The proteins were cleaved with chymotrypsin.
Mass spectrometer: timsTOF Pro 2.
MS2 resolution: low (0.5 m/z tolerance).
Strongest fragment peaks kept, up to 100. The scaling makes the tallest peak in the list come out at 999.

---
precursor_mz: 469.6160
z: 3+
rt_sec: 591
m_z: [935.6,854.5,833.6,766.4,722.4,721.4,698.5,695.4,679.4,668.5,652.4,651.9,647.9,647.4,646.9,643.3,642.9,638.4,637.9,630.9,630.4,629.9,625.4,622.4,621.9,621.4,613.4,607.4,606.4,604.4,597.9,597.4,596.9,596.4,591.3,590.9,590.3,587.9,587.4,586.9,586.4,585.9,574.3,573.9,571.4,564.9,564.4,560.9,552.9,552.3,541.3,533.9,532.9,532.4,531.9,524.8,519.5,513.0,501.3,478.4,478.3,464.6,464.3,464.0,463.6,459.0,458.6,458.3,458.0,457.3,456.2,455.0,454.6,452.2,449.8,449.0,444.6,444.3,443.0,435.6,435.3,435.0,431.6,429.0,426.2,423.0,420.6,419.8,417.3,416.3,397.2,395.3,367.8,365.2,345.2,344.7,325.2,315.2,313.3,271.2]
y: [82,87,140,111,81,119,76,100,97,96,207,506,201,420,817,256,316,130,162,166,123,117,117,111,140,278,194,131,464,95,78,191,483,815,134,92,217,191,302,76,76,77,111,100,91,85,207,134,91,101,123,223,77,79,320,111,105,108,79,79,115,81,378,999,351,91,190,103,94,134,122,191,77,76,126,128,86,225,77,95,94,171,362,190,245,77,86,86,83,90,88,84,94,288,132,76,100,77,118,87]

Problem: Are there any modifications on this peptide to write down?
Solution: Nope.

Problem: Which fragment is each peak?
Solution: y(3) +KAF 365.2, y(4) +I 478.3, y(5) +K 606.4, y(6)++ +K 367.8, y(7) +V 833.6, y(9)++ +KT 531.9, y(10)++ +E 596.4, y(11)++ +T 646.9, y(11)+++ 431.6, b(3) +NTE 345.2, b(5) +KT 574.3, b(10)++ 585.9, b(11)++ +A 621.4, p-H2O+++ 464.0, y(5) isotope 607.4

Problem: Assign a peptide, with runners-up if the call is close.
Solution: NTEKTVKKIKAF
Confidence: high
Next best: none found